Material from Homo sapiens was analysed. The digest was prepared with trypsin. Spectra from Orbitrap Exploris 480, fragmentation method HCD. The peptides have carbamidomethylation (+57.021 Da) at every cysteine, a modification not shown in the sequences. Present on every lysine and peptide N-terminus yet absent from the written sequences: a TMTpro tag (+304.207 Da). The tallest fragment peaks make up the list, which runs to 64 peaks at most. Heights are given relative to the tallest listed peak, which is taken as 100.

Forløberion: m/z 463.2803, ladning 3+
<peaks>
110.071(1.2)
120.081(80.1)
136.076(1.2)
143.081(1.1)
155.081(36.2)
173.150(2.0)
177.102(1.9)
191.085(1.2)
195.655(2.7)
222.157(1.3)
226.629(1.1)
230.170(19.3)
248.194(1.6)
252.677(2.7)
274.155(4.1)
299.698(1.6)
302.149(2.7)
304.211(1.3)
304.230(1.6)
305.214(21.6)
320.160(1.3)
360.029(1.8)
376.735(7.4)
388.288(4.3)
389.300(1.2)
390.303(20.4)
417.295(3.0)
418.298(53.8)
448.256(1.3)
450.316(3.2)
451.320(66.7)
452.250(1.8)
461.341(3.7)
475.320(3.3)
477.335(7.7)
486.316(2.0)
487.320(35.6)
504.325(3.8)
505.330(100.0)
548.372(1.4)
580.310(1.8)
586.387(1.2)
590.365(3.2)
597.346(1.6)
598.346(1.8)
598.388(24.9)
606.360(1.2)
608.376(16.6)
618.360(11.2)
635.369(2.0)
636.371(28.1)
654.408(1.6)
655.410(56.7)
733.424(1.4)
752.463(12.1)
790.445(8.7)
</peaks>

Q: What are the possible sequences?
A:
* ISMPGFK (almost certain, 99%)

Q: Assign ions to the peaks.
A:
immonium F: 120.081
int PG: 155.081
y2++: 299.698
int PGF: 302.149
whole tag: 305.214
y4++: 376.735
a1: 390.303
b1: 418.298
y1: 451.320
a2: 477.335
b2-H2O: 487.320
b2: 505.330
y2: 598.388
a3: 608.376
b3-H2O: 618.360
b3: 636.371
y3: 655.410
b4: 733.424
y4: 752.463
b5: 790.445

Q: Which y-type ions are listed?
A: y1, y2, y3 and y4.

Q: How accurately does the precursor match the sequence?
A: That is an error of 0.0 ppm, since the calculated m/z is 463.2803.

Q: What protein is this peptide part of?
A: Neuroblast differentiation-associated protein AHNAK (AHNAK, Q09666), residues 2774 to 2780.

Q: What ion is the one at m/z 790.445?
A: m/z 790.445, ion b5, the first 5 residues (ISMPG), charge 1+.